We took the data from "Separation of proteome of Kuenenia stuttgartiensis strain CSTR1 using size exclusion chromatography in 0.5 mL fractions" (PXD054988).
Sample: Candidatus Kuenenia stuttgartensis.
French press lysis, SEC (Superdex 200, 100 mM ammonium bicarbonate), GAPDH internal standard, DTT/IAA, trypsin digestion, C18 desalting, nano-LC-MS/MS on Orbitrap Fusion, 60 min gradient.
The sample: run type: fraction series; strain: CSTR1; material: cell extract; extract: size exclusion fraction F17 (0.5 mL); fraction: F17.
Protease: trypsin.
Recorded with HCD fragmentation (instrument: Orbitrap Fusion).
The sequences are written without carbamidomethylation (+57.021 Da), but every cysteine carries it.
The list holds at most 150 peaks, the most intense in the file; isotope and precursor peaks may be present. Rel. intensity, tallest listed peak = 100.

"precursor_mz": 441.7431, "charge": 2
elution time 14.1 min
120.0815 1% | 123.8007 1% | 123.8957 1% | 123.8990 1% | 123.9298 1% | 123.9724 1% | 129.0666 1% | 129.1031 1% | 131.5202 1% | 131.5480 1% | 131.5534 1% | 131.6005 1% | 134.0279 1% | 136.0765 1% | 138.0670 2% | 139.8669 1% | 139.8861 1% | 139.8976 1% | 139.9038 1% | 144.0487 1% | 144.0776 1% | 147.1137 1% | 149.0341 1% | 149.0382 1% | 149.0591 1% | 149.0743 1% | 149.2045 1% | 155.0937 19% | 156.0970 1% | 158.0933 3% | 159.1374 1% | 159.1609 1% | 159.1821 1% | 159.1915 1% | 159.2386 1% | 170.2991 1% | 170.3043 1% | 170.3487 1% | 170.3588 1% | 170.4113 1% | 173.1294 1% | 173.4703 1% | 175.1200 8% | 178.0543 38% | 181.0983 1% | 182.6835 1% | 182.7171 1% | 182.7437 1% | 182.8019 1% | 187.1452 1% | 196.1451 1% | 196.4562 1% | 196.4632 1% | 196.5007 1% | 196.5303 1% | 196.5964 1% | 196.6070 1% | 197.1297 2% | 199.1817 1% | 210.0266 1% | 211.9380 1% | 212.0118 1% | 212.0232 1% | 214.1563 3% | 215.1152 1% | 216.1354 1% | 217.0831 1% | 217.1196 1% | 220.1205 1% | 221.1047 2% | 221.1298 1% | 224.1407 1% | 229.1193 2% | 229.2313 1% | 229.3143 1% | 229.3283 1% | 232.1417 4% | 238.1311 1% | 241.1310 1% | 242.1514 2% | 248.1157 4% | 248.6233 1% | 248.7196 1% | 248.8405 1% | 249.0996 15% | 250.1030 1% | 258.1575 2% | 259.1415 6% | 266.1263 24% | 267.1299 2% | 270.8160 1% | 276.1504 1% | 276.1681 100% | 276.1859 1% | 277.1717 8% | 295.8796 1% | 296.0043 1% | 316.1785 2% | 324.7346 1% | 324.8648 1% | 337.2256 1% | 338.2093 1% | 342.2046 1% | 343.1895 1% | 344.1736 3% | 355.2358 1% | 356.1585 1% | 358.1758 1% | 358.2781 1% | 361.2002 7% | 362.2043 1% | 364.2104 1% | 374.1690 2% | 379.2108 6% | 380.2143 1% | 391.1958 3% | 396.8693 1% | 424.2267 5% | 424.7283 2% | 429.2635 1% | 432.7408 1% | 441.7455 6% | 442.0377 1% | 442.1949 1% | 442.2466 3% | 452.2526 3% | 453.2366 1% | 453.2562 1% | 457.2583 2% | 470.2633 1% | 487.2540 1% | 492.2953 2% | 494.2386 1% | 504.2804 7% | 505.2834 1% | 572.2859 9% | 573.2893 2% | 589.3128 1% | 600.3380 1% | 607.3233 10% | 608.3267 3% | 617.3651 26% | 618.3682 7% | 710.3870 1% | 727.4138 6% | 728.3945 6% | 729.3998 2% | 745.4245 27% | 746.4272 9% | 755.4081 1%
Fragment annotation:
175.1200,y1 +R
276.1681,y2 +T
391.1958,y3 +D
504.2804,y4 +L
617.3651,y5 +I
745.4245,y6 +Q
266.1263,b2 +HQ
379.2108,b3 +I
492.2953,b4 +L
607.3233,b5 +D
158.0933,y1-NH3
258.1575,y2-H2O
259.1415,y2-NH3
374.1690,y3-NH3
487.2540,y4-NH3
600.3380,y5-NH3
727.4138,y6-H2O
728.3945,y6-NH3
364.2104,y6-H2O²⁺
248.1157,b2-H2O
249.0996,b2-NH3
361.2002,b3-H2O
589.3128,b5-H2O
238.1311,a2
432.7408,p-H2O²⁺
441.7455,p²⁺
214.1563,int(QI-CO)
217.0831,int(DT)
229.1193,int(LD)
242.1514,int(QI)
342.2046,int(ILD)
355.2358,int(QIL)
470.2633,int(QILD)
250.1030,b2-NH3 isotope
267.1299,b2 isotope
277.1717,y2 isotope
362.2043,b3-H2O isotope
380.2143,b3 isotope
442.2466,p²⁺ isotope
505.2834,y4 isotope
608.3267,b5 isotope
618.3682,y5 isotope
729.3998,y6-NH3 isotope
746.4272,y6 isotope
Best hit: HQILDTR
Confidence: firm
Monoisotopic mass: 881.4719 Da | Precursor mass error: -0.3 ppm | Share of listed intensity explained: 67% | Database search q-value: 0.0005 | Protein's organism: Kuenenia stuttgartiensis | Observed mass: 881.472 Da | Residues the ladder does not order: none